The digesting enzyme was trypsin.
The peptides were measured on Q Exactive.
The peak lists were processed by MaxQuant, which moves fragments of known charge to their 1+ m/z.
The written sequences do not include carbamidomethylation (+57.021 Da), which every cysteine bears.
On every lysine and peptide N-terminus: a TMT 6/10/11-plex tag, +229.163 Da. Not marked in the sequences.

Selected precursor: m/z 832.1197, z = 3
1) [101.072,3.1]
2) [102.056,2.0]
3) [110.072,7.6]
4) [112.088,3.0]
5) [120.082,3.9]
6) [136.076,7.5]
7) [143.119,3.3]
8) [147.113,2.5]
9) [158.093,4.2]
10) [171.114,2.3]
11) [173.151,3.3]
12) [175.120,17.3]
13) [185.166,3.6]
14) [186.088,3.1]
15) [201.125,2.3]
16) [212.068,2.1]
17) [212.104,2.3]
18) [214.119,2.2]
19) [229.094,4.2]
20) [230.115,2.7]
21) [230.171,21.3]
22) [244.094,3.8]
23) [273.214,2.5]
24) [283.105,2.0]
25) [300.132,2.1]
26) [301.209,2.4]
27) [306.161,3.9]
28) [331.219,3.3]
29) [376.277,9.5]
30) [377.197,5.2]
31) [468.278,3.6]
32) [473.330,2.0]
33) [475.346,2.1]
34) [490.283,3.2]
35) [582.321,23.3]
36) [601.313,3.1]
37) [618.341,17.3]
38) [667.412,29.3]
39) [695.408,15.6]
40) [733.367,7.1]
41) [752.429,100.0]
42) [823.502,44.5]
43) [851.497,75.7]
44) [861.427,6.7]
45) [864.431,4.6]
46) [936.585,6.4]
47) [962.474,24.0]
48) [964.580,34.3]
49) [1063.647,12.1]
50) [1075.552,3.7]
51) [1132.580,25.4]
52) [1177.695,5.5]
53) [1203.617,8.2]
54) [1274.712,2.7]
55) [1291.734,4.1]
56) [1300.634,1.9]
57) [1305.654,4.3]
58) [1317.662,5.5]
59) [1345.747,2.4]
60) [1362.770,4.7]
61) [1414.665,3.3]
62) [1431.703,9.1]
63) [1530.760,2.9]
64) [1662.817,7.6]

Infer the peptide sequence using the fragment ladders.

The precursor ion (m/z 832.1197, charge 3+) has a neutral mass of 2493.337 Da.

y ladder (C-terminus first), start = water + proton (19.018):
y1 175.120: +156.102 = R
y2 306.161: +131.041 = M
y3 377.197: +71.036 = A
y4 490.283: +113.086 = L/I
y5 618.341: +128.058 = Q
y6 733.367: +115.026 = D
y7 861.427: +128.060 = Q
y8 962.474: +101.047 = T
y9 1075.552: +113.078 = L/I
y10 1132.580: +57.028 = G
y11 1203.617: +71.037 = A
y12 1317.662: +114.045 = N
y13 1431.703: +114.041 = N
y14 1530.760: +99.057 = V
Final y -> MH+: 963.58 = a gap that this step does not resolve

b fragments, read from the N-terminus, starting with one proton (1.007):
b1 331.219: +330.212 = T with the terminal +229.16
b2 468.278: +137.059 = H
b(n) 582.321: +114.043 = a mass that would fit N, or G + G
b(n) 695.408: +113.087 = L/I
b(n) 752.429: +57.021 = G
b(n) 851.497: +99.068 = V
b(n) 964.580: +113.083 = L/I
b(n) 1063.647: +99.067 = V
b(n) 1177.695: +114.048 = N
b(n) 1291.734: +114.039 = N
b(n) 1362.770: +71.036 = A

From these steps alone: TH[114.043]LGVLVNNAGLTQDQLAMR. L = Leu or Ile.

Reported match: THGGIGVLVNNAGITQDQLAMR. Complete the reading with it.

- GG: calculated 114.043, observed 114.043
The whole peptide comes to 2493.332 Da, against 2493.337 measured.

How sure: confident
Marked peaks: b6+ = 752.429; b7+ = 851.497; a7+ = 823.502; b8+ = 964.580; a5+ = 667.412; y10+ = 1132.580; y8+ = 962.474; b4+ = 582.321; whole tag = 230.171; y1+ = 175.120; y5+ = 618.341; b5+ = 695.408; b9+ = 1063.647; y13+ = 1431.703; y11+ = 1203.617; immonium H = 110.072; y6+ = 733.367; y7+ = 861.427; a8+ = 936.585; y12+ = 1317.662; b10+ = 1177.695; y3+ = 377.197; b12+ = 1362.770; internal-NN = 229.094; y1-NH3+ = 158.093; b11+ = 1291.734; y2+ = 306.161; internal-QD = 244.094; y9+ = 1075.552; b2+ = 468.278; internal-GI-CO = 143.119; b1+ = 331.219; y4+ = 490.283; internal-NA = 186.088; immonium Q = 101.072; y5-NH3+ = 601.313; immonium R-NH3 = 112.088; y14+ = 1530.760; internal-TQ = 230.115; b11-NH3+ = 1274.712; b12-NH3+ = 1345.747; internal-TQ-H2O = 212.104; internal-GI = 171.114; internal-VN = 214.119; internal-NNA = 300.132; y12-NH3+ = 1300.634